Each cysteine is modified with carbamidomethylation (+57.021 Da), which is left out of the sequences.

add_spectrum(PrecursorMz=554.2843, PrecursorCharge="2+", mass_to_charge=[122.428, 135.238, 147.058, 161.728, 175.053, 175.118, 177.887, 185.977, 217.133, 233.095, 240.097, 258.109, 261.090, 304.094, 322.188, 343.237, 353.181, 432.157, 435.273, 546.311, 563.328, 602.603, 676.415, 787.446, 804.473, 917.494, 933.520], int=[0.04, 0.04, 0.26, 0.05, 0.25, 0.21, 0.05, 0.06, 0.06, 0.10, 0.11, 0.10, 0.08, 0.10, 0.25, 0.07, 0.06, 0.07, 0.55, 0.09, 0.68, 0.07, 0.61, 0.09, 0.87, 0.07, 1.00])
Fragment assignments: 175.118 is y(1); 322.188 is y(2); 435.273 is y(3); 563.328 is y(4); 676.415 is y(5); 804.473 is y(6); 933.520 is y(7); 175.053 is b(1); 304.094 is b(2); 432.157 is b(3); 546.311 is y(4)-NH3; 787.446 is y(6)-NH3; 147.058 is a(1); 240.097 is internal EQ-H2O; 258.109 is internal EQ
Proposed peptide: (carb)-MEQLQLFR
Assignment confidence: 90%
Modified residues: carbamylation on the N-terminus | Molecular formula: C48H78N14O14S | Calculated monoisotopic mass: 1106.5543 Da | Precursor neutral mass: 1106.554 Da

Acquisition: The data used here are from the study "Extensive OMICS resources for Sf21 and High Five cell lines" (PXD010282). The study's record names Spodoptera frugiperda and Trichoplusia ni. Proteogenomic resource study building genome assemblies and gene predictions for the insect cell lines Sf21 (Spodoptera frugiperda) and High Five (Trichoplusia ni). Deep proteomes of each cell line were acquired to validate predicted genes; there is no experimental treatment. Conditions of this sample: strain: High Five; material: cells; extract: tryptic peptides, high pH reversed-phase prefractionated; method: MaxQuant Andromeda peak list, HCD FTMS. Digest: trypsin. Processing: isotope clusters collapsed and converted to charge 1; other peaks left as measured.